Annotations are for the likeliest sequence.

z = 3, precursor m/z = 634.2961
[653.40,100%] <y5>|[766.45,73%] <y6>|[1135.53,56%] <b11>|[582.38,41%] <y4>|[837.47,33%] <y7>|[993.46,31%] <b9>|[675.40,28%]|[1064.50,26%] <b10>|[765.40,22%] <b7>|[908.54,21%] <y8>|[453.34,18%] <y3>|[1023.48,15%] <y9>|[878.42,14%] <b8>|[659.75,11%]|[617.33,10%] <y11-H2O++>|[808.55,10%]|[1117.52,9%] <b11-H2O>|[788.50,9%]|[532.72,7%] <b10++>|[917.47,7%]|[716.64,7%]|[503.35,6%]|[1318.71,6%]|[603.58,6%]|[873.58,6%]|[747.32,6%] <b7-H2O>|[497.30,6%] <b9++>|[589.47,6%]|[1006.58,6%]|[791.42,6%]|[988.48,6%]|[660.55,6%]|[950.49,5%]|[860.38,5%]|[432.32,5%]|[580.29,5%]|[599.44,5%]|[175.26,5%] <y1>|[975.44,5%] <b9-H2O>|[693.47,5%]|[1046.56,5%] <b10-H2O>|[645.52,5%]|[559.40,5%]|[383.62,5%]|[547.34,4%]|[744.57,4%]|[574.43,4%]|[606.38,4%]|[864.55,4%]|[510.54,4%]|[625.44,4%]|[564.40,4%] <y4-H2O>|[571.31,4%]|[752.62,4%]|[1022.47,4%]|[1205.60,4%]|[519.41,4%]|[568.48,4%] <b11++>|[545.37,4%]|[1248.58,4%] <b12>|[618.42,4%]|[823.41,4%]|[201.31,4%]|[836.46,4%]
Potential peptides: {"GKSDDFDLDAALAEFMR": 0.99}
Chemical formula: C82H125N21O29S | Theoretical neutral mass: 1899.8673 Da | Precursor error: -0.4 ppm | Share of listed intensity explained: 68% | Cleavages seen: 9 of 16 | Stretches of unproven order: G1-D7, F15-M16

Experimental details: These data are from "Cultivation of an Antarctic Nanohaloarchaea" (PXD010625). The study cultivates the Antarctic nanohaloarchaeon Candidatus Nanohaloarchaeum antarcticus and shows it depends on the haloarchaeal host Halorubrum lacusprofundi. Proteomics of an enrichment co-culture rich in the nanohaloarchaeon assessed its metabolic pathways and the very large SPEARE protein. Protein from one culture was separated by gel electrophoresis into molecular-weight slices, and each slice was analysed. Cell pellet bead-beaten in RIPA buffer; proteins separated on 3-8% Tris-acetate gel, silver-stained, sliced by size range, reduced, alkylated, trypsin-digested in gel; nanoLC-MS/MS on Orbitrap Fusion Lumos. Protease: trypsin. Run on Orbitrap Fusion Lumos. Fragment tolerance: 0.5 m/z.